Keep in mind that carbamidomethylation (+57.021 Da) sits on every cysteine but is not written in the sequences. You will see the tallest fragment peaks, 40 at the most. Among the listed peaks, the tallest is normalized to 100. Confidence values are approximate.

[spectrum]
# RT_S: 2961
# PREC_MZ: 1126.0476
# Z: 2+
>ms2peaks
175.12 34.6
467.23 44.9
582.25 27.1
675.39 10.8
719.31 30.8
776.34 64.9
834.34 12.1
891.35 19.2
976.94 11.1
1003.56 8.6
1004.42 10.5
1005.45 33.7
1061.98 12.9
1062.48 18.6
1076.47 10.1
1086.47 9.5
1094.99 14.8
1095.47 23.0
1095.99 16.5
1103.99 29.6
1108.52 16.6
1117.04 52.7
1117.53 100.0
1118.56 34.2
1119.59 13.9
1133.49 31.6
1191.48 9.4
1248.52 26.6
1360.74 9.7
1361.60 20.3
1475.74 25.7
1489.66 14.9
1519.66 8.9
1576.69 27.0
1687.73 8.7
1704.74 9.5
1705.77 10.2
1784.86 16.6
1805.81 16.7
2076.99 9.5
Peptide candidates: no peptide assigned
Observed mass: 2250.081 Da

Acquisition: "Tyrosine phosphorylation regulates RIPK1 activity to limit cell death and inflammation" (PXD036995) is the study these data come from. The sample under study is from Homo sapiens. The study asks how tyrosine phosphorylation of RIPK1 regulates TNF-induced cell death and inflammation. For the proteomics part, Flag-tagged human RIPK1 was overexpressed in HEK293T cells and immunoprecipitated to identify associated proteins, including candidate kinases, by LC-MS/MS of excised gel bands. Sample details: strain: HEK293T; material: cells; genotype: overexpression of Flag-tagged human RIPK1; treatment: anti-Flag pull-down of Flag-RIPK1; extract: anti-Flag immunoprecipitate, in-gel tryptic digest. Protease used: trypsin. Spectra were acquired by HCD fragmentation; the instrument was Orbitrap Fusion.